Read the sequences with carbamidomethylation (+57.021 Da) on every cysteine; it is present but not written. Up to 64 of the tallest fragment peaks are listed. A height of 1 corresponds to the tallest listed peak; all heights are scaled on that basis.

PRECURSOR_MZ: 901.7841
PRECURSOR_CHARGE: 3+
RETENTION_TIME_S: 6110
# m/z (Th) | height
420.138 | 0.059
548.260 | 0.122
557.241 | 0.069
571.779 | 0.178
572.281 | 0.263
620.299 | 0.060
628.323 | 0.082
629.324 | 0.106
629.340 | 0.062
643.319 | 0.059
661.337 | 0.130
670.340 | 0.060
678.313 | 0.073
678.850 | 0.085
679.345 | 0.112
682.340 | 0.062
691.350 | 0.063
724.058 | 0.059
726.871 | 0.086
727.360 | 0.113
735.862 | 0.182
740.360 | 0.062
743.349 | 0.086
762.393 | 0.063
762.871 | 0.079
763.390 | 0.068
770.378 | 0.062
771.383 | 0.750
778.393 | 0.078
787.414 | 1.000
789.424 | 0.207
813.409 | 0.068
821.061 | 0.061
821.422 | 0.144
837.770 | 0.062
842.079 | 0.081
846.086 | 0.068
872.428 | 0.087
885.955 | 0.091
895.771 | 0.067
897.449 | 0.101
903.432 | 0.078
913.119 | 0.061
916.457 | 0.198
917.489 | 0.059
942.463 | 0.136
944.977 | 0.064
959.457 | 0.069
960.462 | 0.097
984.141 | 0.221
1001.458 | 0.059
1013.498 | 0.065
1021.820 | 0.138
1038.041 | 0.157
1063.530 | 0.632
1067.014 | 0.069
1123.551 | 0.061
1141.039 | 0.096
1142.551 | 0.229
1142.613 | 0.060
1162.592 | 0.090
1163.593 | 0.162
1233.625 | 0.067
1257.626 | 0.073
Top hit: AYHEQLTVAEITNAVFEPANQMVK
Match probability: 90%
Modified residues: none | Molecular formula: C120H187N31O38S | Theoretical neutral mass: 2702.3374 Da | Share of listed intensity explained: 56% | Cleavages seen: 11 of 23 | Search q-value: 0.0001 | Precursor neutral mass: 2702.330 Da
Fragment matches: y7 787.414, b14^2+ 771.383, y9 1063.530, b10 1142.551, y8 916.457, b13^2+ 735.862, b10^2+ 571.779, y19^2+ 1038.041, b8 942.463, b13-NH3^2+ 727.360, b12^2+ iso1 679.345, b16-NH3^2+ 885.955, y10 1162.592, y16-H2O^2+ 872.428, b13-H2O^2+ 726.871, b12^2+ 678.850, b11^2+ 628.323, b14-NH3^2+ 762.871, precursor-H2O^3+ 895.771, y11 1233.625, b9 1013.498, b14-H2O^2+ 762.393, y7-NH3 770.378, b12-NH3^2+ 670.340

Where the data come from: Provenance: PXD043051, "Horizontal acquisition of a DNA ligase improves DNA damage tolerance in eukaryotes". The sample under study is from Adineta vaga. Experimental condition: material: whole animal soluble protein extract. The sample was digested using trypsin. The instrument in this experiment was timsTOF Pro.